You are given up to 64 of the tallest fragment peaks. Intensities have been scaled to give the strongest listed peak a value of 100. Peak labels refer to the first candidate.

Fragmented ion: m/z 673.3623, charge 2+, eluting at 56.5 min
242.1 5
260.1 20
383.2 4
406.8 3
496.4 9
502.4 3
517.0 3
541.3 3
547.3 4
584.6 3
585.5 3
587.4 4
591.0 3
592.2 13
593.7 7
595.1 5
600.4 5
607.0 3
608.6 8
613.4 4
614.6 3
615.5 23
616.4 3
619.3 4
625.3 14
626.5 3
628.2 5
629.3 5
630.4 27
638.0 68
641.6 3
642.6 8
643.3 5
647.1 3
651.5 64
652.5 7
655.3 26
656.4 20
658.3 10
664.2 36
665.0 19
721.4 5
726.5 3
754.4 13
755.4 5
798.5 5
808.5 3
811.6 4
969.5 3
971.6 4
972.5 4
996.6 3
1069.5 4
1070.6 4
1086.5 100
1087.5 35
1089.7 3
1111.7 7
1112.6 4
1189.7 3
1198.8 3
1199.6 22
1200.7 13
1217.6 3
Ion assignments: 260.1 = y(2), 383.2 = b(3), 496.4 = b(4), 592.2 = y(5), 625.3 = b(5), 626.5 = b(5)+i, 664.2 = prec-H2O²⁺, 721.4 = y(6), 754.4 = b(6), 755.4 = b(6)+i, 811.6 = b(7), 971.6 = b(8), 1069.5 = b(9)-NH3, 1086.5 = b(9), 1087.5 = b(9)+i, 1189.7 = y(10), 1199.6 = b(10), 1200.7 = b(10)+i
Interpretation: RLLIEEGC[Carbamidomethyl]DIK
Certainty: high, 99%
Precursor mass error: +2.2 ppm | Explained intensity: 43% | Bond coverage: 9 of 10 | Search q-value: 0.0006 | From protein: Succinate--CoA ligase [ADP-forming] subunit beta (sucC, P80886) | Protein's organism: Bacillus subtilis | Residues whose order the peaks leave open: none

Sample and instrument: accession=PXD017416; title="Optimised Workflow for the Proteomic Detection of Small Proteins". The biological source of the sample is Bacillus subtilis subsp. subtilis str. 168. The sample: strain: 168 trp+; material: cells; extract: Lys-C digest; method: LTQ Orbitrap Elite, CID. The spectra were recorded with CID fragmentation. Low-resolution MS/MS; allow 0.5 m/z on fragment masses.